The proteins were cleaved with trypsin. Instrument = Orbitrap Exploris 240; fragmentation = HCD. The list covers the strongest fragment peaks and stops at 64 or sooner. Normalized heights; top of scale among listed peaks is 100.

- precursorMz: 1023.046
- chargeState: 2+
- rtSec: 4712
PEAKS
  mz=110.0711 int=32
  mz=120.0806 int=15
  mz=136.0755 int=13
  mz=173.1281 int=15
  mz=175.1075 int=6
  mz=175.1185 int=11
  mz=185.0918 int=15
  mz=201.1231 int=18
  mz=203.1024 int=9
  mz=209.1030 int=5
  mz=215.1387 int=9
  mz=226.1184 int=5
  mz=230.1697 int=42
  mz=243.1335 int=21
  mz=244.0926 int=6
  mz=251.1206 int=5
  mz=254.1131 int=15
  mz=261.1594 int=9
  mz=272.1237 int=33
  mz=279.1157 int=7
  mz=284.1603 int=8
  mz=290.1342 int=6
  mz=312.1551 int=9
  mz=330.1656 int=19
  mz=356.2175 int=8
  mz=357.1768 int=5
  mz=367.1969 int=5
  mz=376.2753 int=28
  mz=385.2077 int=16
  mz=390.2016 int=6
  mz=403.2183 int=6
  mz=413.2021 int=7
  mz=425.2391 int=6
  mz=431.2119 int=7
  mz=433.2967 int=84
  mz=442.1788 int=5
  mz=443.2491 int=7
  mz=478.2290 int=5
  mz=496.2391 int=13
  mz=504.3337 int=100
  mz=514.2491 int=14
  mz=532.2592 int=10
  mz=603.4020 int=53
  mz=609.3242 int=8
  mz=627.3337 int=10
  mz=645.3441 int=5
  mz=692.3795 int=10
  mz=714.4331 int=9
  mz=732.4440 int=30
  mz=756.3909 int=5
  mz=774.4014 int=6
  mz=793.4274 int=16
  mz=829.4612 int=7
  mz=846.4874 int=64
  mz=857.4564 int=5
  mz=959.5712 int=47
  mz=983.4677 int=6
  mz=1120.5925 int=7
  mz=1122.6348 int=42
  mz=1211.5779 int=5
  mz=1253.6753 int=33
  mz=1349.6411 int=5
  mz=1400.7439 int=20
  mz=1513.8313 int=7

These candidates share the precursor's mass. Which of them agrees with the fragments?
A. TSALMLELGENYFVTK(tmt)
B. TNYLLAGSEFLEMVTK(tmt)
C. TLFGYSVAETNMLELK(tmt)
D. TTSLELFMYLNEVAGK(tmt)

D

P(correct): 99%
Peaks accounted for:
ion	m/z
y3	504.33
y2	433.30
y6	846.49
y4	603.40
y7	959.57
whole tag	230.17
y8	1122.63
b3-H2O	272.12
y9	1253.68
y5	732.44
y1	376.28
LE internal	243.13
y10	1400.74
SLE internal	330.17
SL internal	201.12
b4-H2O	385.21
b2-H2O	185.09
immonium F	120.08
SL-CO internal	173.13
b5-H2O	514.25
immonium Y	136.08
b5	532.26
b2	203.10
LE-CO internal	215.14
SLE-H2O internal	312.16
LF internal	261.16
y5-H2O	714.43
LEL internal	356.22
TSLE internal	431.21
y6-NH3	829.46
SLEL internal	443.25
FM internal	279.12
y11	1513.83
ELF internal	390.20
a2	175.11
b3	290.13
NE internal	244.09
b7-H2O	774.40
b4	403.22
LNE internal	357.18
FMY internal	442.18
FM-CO internal	251.12
b6	645.34